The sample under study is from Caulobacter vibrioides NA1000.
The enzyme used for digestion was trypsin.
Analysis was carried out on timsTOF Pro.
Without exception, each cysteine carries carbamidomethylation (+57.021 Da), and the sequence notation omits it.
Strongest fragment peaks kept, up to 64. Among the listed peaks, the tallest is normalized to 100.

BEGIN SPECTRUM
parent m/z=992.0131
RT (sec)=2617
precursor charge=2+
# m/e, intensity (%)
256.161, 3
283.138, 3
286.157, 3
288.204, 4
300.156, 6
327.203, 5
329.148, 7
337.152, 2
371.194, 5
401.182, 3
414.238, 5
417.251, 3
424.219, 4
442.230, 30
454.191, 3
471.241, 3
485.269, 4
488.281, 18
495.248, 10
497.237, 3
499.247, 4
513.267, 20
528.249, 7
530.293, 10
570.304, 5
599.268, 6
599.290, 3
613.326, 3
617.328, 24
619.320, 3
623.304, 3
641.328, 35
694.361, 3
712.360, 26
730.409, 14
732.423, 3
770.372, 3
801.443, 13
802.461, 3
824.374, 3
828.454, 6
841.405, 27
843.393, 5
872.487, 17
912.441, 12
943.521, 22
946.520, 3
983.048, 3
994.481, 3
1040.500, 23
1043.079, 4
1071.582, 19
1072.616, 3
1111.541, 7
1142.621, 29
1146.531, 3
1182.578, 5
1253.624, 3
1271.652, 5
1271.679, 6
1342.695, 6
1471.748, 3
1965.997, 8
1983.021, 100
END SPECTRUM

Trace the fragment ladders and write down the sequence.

Taking the precursor at m/z 992.0131 with its charge of 2+, we get a neutral mass of 1982.012 Da.

y series, read from the C-terminus, starting from water plus a proton (19.018):
y2 288.204: +269.186 = a gap consistent with L/I + R
y3 417.251: +129.047 = E
y4 488.281: +71.030 = A
y5 617.328: +129.047 = E
y6 730.409: +113.081 = L/I
y7 801.443: +71.034 = A
y8 872.487: +71.044 = A
y9 943.521: +71.034 = A
y10 1071.582: +128.061 = Q
y11 1142.621: +71.039 = A
y12 1271.652: +129.031 = E
y13 1342.695: +71.043 = A
Last y ion to MH+: 640.32 = residues not identified by this step

The b ladder begins at 1.007 (a proton) and is read from the N-terminus:
b(n) 329.148: +328.141 = residues not identified by this step
b(n) 442.230: +113.082 = L/I
b(n) 513.267: +71.037 = A
b(n) 641.328: +128.061 = Q
b(n) 712.360: +71.032 = A
b(n) 841.405: +129.045 = E
b(n) 912.441: +71.036 = A
b(n) 1040.500: +128.059 = Q
b(n) 1111.541: +71.041 = A
b(n) 1182.578: +71.037 = A
b(n) 1253.624: +71.046 = A

Combined: <328.141>LAQAEAQAAALEAE<269.186>. These steps give only the mass of each gap. L is written for L/I.

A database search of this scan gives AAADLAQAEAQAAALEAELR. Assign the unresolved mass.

328.141: AAAD, 328.138 by calculation
269.186: LR, 269.185 by calculation
Total: 1982.007 Da calculated, 1982.012 Da from the precursor.

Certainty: high
Fragment ions:
mz,ion
288.204,y2
300.156,internal-ADL
327.203,internal-AAAL
329.148,b4
371.194,internal-AADL
414.238,a5
417.251,y3
424.219,b5-H2O
442.230,b5
485.269,a6
488.281,y4
513.267,b6
613.326,a7
617.328,y5
641.328,b7
694.361,b8-H2O
712.360,b8
730.409,y6
801.443,y7
824.374,b9-NH3
841.405,b9
872.487,y8
912.441,b10
943.521,y9
1040.500,b11
1071.582,y10
1111.541,b12
1142.621,y11
1182.578,b13
1253.624,b14
1271.652,y12
1342.695,y13
1983.021,parent